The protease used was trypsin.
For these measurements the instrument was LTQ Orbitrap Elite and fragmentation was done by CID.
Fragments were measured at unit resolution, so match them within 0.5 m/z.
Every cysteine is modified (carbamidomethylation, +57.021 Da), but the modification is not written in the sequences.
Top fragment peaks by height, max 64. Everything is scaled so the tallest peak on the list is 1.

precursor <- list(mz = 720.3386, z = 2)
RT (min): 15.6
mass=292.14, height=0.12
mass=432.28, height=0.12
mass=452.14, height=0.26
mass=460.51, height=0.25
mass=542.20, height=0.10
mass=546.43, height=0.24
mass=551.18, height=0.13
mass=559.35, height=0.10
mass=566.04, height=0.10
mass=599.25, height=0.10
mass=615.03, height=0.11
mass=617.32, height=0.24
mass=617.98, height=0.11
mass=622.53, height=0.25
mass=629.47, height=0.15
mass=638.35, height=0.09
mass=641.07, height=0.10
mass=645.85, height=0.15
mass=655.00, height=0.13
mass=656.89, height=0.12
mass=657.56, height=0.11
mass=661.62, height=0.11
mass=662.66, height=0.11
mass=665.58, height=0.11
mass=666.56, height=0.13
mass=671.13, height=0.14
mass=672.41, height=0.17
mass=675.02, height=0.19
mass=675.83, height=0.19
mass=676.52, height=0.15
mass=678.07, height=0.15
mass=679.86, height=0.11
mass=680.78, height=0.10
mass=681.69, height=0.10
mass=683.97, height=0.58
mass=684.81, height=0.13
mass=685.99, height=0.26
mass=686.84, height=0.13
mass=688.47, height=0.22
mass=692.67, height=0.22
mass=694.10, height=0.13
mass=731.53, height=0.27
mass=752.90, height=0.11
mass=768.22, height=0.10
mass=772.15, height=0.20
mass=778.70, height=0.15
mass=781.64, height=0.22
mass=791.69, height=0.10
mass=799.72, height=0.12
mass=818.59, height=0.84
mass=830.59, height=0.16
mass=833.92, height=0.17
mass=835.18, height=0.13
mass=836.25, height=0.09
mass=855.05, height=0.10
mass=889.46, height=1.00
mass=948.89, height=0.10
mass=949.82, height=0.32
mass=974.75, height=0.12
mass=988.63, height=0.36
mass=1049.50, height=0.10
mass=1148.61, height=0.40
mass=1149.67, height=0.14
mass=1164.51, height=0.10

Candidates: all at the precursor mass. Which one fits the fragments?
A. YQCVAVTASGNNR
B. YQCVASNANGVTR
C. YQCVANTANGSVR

Chosen: B (YQCVASNANGVTR). The counts of b and y ions that match are 11 for A, 14 for B and 9 for C.

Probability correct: 99%
Fragment ions:
292.14  b2
432.28  y4
452.14  b3
546.43  y5
551.18  b4
617.32  y6
622.53  b5
731.53  y7
818.59  y8
889.46  y9
988.63  y10
1148.61  y11
1149.67  y11 M+1
1164.51  b11